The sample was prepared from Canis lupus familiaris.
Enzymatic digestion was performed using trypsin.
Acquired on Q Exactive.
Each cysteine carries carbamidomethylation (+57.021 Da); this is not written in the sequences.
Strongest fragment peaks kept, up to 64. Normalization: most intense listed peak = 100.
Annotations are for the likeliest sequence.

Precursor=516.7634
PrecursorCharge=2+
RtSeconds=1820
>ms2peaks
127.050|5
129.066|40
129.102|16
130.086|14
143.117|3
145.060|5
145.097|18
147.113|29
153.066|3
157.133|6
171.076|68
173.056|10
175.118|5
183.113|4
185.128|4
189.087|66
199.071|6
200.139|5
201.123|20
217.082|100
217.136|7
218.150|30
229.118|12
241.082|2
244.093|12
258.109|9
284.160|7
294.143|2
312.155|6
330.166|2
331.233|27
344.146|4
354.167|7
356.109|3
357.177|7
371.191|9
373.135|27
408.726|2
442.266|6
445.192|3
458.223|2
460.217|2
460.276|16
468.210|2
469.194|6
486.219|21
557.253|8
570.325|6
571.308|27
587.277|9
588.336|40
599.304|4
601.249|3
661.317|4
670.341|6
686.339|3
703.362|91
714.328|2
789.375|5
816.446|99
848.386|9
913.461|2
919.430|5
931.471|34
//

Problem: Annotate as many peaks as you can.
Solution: 147.113 [y1], 218.150 [y2], 331.233 [y3], 460.276 [y4], 588.336 [y5], 703.362 [y6], 816.446 [y7], 408.726 [y7++], 931.471 [y8], 217.082 [b2], 330.166 [b3], 445.192 [b4], 129.102 [y1-H2O], 130.086 [y1-NH3], 200.139 [y2-H2O], 201.123 [y2-NH3], 442.266 [y4-H2O], 570.325 [y5-H2O], 571.308 [y5-NH3], 686.339 [y6-NH3], 913.461 [y8-H2O], 199.071 [b2-H2O], 312.155 [b3-H2O], 189.087 [a2], 157.133 [int LA-CO], 185.128 [int LA], 229.118 [int DL], 244.093 [int DQ], 258.109 [int QE], 344.146 [int DLD], 357.177 [int LDQ], 371.191 [int QEL], 373.135 [int DQE], 486.219 [int LDQE]

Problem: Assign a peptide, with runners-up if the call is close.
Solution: TDLDQELAK - 99%

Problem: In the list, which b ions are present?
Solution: b2, b3 and b4.

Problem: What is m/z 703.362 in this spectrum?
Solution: m/z 703.362 represents y6, namely the last 6 residues (DQELAK), charge 1+.

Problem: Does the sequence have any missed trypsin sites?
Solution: No, none.

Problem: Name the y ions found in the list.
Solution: y1, y2, y3, y4, y5, y6, y7 and y8.